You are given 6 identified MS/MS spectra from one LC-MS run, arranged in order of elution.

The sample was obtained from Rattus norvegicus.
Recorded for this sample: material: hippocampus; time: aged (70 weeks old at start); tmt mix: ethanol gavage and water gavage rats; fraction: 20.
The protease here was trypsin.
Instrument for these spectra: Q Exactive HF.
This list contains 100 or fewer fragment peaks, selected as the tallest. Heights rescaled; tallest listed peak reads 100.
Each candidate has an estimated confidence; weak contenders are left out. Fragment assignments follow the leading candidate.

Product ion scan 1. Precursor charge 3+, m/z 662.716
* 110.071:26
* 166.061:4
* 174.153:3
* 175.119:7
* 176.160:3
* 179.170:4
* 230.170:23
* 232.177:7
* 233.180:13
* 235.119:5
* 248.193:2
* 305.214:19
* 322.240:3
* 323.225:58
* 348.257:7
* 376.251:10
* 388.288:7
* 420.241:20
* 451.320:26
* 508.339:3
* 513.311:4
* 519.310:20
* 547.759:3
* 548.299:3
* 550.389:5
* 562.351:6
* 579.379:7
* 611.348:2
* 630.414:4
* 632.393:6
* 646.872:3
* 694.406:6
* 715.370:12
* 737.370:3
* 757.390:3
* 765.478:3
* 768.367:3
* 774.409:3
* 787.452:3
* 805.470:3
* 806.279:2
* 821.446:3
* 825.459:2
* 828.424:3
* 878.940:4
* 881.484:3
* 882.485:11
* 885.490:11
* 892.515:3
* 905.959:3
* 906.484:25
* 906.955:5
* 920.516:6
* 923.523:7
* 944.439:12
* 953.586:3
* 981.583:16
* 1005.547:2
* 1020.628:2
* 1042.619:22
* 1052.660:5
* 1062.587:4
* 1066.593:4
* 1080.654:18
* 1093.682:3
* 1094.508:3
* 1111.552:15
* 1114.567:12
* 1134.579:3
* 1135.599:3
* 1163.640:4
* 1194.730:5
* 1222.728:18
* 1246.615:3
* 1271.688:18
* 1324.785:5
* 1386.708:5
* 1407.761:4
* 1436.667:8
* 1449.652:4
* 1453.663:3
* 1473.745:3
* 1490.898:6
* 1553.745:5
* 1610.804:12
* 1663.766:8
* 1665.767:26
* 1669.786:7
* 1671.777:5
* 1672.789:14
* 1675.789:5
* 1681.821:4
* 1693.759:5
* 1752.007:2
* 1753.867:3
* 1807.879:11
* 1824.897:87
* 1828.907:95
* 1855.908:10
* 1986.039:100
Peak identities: 305.214 is tag ion, 420.241 is b_1, 451.320 is y_1, 562.351 is y_2-NH3, 579.379 is y_2, 646.872 is b_6²⁺, 694.406 is y_3, 906.484 is y_5, 953.586 is a_3, 981.583 is b_3, 1005.547 is y_6, 1052.660 is a_4, 1080.654 is b_4, 1407.761 is b_7
Rank 1: (tmtpro)-DK(tmtpro)EVPDDQK(tmtpro)
Confidence in the match: 90%
Close rivals: none
Mods: a TMTpro tag on the N-terminus, a TMTpro tag on K2 and a TMTpro tag on K9
Neutral mass: 1985.126 Da

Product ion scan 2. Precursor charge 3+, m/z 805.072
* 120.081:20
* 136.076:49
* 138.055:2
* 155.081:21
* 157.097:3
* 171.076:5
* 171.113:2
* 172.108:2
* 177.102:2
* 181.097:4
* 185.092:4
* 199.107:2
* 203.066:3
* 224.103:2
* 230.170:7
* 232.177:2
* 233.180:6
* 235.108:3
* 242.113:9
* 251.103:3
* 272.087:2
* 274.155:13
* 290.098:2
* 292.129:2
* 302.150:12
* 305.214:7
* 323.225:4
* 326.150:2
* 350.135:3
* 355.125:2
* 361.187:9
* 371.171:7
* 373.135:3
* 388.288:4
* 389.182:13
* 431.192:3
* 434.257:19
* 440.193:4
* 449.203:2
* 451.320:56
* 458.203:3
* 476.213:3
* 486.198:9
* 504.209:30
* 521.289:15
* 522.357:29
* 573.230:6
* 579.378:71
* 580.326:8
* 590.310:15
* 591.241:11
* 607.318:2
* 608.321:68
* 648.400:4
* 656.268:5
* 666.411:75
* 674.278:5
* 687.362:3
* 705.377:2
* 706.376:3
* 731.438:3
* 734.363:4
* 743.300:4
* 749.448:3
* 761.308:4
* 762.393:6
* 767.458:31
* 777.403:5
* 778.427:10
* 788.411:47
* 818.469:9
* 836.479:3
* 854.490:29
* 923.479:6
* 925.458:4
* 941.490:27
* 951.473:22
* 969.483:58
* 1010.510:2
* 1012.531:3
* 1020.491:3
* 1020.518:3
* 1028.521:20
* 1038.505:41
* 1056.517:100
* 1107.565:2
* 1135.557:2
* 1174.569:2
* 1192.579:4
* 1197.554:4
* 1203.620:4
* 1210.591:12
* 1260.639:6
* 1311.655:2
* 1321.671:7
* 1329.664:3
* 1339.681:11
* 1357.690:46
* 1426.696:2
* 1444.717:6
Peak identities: 120.081 is Imm-F, 136.076 is Imm-Y, 155.081 is internal PG, 157.097 is internal SP-CO, 171.113 is internal PT-CO, 181.097 is internal PT-H2O, 185.092 is internal SP, 199.107 is internal PT, 203.066 is internal SD, 224.103 is internal SPG-H2O, 235.108 is internal FS, 242.113 is internal SPG, 251.103 is internal YS, 272.087 is internal SDS-H2O, 290.098 is internal SDS, 292.129 is internal GFS, 302.150 is internal PGF, 305.214 is tag ion, 350.135 is internal FSD, 389.182 is internal SPGF, 434.257 is b_1, 449.203 is internal SPTY, 451.320 is y_1, 504.209 is internal PGFSD, 521.289 is b_2, 522.357 is y_2, 579.378 is y_3, 580.326 is a_3, 590.310 is b_3-H2O, 591.241 is internal PGFSDS, 608.321 is b_3, 648.400 is y_4-H2O, 666.411 is y_4, 687.362 is b_4-H2O, 705.377 is b_4, 749.448 is y_5-H2O, 767.458 is y_5, 788.411 is b_5-H2O, 836.479 is y_6-H2O, 854.490 is y_6, 941.490 is a_6, 951.473 is b_6-H2O, 969.483 is b_6, 1028.521 is a_7, 1038.505 is b_7-H2O, 1056.517 is b_7, 1135.557 is b_8-H2O, 1192.579 is b_9-H2O, 1203.620 is y_9, 1210.591 is b_9, 1260.639 is y_10, 1339.681 is y_11-H2O, 1357.690 is y_11
Rank 1: (tmtpro)-ESSPTYSPGFSDSTSGAK(tmtpro)
Confidence in the match: 99%
Close rivals: none
Mods: a TMTpro tag on the N-terminus and a TMTpro tag on K18
Neutral mass: 2412.194 Da

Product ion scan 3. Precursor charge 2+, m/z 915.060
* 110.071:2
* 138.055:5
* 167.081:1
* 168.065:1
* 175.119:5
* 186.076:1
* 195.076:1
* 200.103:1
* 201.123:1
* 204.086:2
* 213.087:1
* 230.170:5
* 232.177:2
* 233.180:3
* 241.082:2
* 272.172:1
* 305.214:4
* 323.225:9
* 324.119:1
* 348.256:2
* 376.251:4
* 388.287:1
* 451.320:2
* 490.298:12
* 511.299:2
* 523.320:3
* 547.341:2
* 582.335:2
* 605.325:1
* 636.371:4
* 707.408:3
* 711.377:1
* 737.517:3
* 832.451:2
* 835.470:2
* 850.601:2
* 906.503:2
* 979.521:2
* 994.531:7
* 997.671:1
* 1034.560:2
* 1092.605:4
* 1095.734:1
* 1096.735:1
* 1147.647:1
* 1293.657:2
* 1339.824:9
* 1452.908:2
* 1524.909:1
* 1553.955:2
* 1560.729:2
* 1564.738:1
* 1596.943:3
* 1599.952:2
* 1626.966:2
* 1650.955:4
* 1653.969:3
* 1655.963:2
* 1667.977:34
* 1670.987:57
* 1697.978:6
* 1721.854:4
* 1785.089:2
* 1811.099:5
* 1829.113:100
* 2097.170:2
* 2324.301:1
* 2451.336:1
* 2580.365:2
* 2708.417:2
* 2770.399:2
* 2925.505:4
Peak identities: 175.119 is y_1, 305.214 is tag ion, 490.298 is y_4, 605.325 is y_5, 737.517 is b_1, 832.451 is y_7, 850.601 is b_2, 979.521 is y_8, 997.671 is b_3, 1092.605 is y_9, 1096.735 is b_4, 1339.824 is b_6, 1452.908 is b_7, 1553.955 is b_8, 1829.113 is precursor
Rank 1: (tmtpro)-K(tmtpro)LFVQDLTTR
Confidence in the match: 90%
Close rivals: none
Mods: a TMTpro tag on the N-terminus and a TMTpro tag on K1
Neutral mass: 1828.105 Da

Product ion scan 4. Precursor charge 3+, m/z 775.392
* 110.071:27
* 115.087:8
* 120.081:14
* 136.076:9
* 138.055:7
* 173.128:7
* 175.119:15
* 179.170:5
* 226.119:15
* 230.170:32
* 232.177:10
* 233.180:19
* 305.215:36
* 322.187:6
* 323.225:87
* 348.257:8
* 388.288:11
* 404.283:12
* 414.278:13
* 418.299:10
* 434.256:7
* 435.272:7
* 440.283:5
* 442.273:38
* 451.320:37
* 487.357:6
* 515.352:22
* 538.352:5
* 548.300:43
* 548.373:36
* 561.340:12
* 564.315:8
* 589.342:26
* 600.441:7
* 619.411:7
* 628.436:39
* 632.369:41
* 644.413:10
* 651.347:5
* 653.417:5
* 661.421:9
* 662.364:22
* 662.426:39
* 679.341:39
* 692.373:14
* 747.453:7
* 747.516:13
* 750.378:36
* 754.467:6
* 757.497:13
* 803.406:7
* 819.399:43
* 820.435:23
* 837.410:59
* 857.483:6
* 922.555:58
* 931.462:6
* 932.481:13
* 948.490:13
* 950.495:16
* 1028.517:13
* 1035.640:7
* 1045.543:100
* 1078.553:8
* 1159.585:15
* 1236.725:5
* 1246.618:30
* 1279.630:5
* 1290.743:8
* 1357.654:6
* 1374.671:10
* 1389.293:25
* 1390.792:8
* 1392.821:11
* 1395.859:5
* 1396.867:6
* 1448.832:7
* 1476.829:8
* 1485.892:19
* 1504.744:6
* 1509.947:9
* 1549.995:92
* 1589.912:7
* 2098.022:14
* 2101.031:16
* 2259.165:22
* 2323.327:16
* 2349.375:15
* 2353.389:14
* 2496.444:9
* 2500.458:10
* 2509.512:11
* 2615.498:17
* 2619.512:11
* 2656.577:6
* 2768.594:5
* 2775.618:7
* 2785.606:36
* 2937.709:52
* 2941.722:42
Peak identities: 120.081 is Imm-F, 175.119 is y_1, 305.215 is tag ion, 322.187 is y_2, 434.256 is b_1, 435.272 is y_3, 548.300 is b_2, 564.315 is y_4, 651.347 is a_3, 679.341 is b_3, 692.373 is y_5, 750.378 is b_4, 803.406 is y_6-NH3, 819.399 is b_5-H2O, 820.435 is y_6, 837.410 is b_5, 931.462 is y_7-NH3, 932.481 is b_6-H2O, 948.490 is y_7, 950.495 is b_6, 1028.517 is y_8-NH3, 1045.543 is y_8, 1078.553 is b_7, 1159.585 is y_9, 1246.618 is y_10, 1279.630 is b_9, 1357.654 is y_11-NH3, 1374.671 is y_11, 1504.744 is b_11
Rank 1: (tmtpro)-ENMASLQSNPQQQELFR
Confidence in the match: 99%
Close rivals: none
Mods: a TMTpro tag on the N-terminus
Neutral mass: 2323.154 Da

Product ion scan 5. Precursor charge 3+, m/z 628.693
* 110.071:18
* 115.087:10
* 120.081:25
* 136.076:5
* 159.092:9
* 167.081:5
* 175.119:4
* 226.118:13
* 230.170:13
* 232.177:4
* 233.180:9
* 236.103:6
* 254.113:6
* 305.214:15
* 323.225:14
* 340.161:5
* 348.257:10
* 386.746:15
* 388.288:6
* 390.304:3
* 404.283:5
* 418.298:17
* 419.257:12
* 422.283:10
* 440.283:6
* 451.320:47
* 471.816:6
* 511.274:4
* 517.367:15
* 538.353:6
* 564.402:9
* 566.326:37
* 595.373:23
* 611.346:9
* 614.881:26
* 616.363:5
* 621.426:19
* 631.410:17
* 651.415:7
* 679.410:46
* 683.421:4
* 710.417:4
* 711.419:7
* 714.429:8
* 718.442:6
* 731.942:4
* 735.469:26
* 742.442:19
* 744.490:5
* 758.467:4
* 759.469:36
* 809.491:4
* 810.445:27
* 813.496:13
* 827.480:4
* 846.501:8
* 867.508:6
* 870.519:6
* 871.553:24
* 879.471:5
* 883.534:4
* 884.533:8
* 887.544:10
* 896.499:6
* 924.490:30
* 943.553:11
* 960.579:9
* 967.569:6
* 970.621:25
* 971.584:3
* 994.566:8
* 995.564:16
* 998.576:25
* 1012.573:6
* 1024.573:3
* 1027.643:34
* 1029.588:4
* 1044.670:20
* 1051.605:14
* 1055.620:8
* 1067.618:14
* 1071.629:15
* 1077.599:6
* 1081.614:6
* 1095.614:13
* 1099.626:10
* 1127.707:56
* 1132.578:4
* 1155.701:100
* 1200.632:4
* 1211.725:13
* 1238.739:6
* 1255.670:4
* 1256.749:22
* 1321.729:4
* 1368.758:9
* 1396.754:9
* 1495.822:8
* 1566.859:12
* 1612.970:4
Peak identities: 120.081 is Imm-F, 305.214 is tag ion, 340.161 is internal NPQ, 419.257 is b_1, 451.320 is y_1, 564.402 is y_2, 566.326 is b_2, 621.426 is y_3, 651.415 is a_3, 679.410 is b_3, 718.442 is y_4-NH3, 735.469 is y_4, 810.445 is b_4, 846.501 is y_5-NH3, 896.499 is a_5, 924.490 is b_5, 943.553 is y_6-NH3, 960.579 is y_6, 1132.578 is b_7-NH3
Rank 1: (tmtpro)-NFLMNPQNGLK(tmtpro)
Confidence in the match: 99%
Close rivals: none
Mods: a TMTpro tag on the N-terminus and a TMTpro tag on K11
Neutral mass: 1883.057 Da

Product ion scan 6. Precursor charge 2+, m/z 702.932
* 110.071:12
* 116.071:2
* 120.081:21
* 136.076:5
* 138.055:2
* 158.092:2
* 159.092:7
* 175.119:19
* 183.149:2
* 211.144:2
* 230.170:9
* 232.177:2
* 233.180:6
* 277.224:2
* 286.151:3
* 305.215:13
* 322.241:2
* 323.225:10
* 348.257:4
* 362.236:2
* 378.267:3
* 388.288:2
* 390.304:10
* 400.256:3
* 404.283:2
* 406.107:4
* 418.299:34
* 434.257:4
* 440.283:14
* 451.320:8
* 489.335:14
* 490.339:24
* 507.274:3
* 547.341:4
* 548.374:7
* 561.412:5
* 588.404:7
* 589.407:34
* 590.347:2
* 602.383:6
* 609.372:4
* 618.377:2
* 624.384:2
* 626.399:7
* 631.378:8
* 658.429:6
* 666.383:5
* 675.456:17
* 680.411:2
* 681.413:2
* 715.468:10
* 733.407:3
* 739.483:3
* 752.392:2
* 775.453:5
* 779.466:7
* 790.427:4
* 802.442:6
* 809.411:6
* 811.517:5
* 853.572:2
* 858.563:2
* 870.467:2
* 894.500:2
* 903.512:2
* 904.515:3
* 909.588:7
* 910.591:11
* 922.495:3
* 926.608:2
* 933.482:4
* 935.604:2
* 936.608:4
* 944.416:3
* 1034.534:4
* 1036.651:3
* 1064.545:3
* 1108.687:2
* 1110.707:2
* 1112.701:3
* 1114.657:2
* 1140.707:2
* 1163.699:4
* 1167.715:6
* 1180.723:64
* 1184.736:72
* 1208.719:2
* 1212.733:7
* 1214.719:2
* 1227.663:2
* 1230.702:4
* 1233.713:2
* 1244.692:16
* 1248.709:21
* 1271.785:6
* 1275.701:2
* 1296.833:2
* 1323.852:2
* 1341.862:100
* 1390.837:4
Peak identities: 158.092 is y_1-NH3, 175.119 is y_1, 286.151 is y_2-NH3, 305.215 is tag ion, 378.267 is a_1, 602.383 is b_3-CH4SO, 609.372 is y_5-NH3, 626.399 is y_5, 666.383 is b_3, 715.468 is b_4-CH4SO, 739.483 is y_6, 779.466 is b_4, 935.604 is y_8-CH4SO, 1212.733 is b_8-H2O
Rank 1: (tmtpro)-TM(ox)LLPLLQR
Confidence in the match: 90%
Close rivals: none
Mods: a TMTpro tag on the N-terminus and oxidation on M2
Neutral mass: 1403.849 Da